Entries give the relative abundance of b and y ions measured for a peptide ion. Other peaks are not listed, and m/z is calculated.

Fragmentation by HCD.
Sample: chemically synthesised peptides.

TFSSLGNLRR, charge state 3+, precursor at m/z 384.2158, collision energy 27
BEGIN PEAKS
451.762|100 <y8++>
525.296|17 <y9++>
408.246|10 <y7++>
175.119|5 <y1>
249.123|4 <b2>
364.730|4 <y6++>
308.188|2 <y5++>
615.369|1 <y5>
END PEAKS

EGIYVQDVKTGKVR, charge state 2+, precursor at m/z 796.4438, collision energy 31
BEGIN PEAKS
1030.600|100 <y9>
646.870|76 <y11++>
902.542|43 <y8>
300.155|39 <b3>
1129.669|39 <y10>
688.446|34 <y6>
1292.732|28 <y11>
565.338|25 <y10++>
175.119|20 <y1>
560.352|19 <y5>
463.219|18 <b4>
187.071|17 <b2>
731.922|17 <y13++>
703.412|15 <y12++>
515.804|11 <y9++>
459.304|10 <y4>
562.287|10 <b5>
274.187|6 <y2>
805.373|6 <b7>
END PEAKS

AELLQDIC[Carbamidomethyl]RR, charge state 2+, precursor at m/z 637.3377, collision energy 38
BEGIN PEAKS
201.087|100 <b2>
314.171|58 <b3>
537.298|46 <y8++>
175.119|41 <y1>
480.756|15 <y7++>
604.335|14 <y4>
427.255|8 <b4>
424.214|7 <y6++>
601.819|7 <y9++>
360.185|6 <y5++>
847.420|6 <y6>
491.251|4 <y3>
670.341|4 <b6>
719.362|4 <y5>
331.220|3 <y2>
960.504|3 <y7>
1099.556|3 <b9>
1073.588|1 <y8>
END PEAKS

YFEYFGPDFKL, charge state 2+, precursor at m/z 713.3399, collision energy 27
BEGIN PEAKS
1115.541|100 <y9>
311.139|73 <b2>
676.366|68 <y6>
986.498|67 <y8>
823.435|63 <y7>
440.182|61 <b3>
619.345|18 <y5>
1262.609|17 <y10>
260.197|16 <y2>
407.265|16 <y3>
603.245|12 <b4>
750.313|6 <b5>
631.808|4 <y10++>
1166.483|4 <b9>
807.335|3 <b6>
1019.415|3 <b8>
132.102|2 <y1>
522.292|2 <y4>
END PEAKS

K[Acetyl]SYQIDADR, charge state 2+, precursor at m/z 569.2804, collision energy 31
BEGIN PEAKS
880.416|100 <y7>
967.448|79 <y8>
589.294|57 <y5>
717.353|52 <y6>
476.210|46 <y4>
258.145|41 <b2>
361.183|38 <y3>
175.119|27 <y1>
421.208|22 <b3>
549.267|9 <b4>
290.146|5 <y2>
440.712|2 <y7++>
662.351|2 <b5>
END PEAKS

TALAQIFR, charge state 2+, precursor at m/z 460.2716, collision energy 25
BEGIN PEAKS
634.367|100 <y5>
747.451|92 <y6>
173.092|70 <b2>
563.330|53 <y4>
286.176|28 <b3>
374.229|23 <y6++>
435.271|19 <y3>
322.187|11 <y2>
282.169|7 <y4++>
357.213|7 <b4>
818.488|7 <y7>
175.119|6 <y1>
317.687|3 <y5++>
409.748|3 <y7++>
485.272|2 <b5>
END PEAKS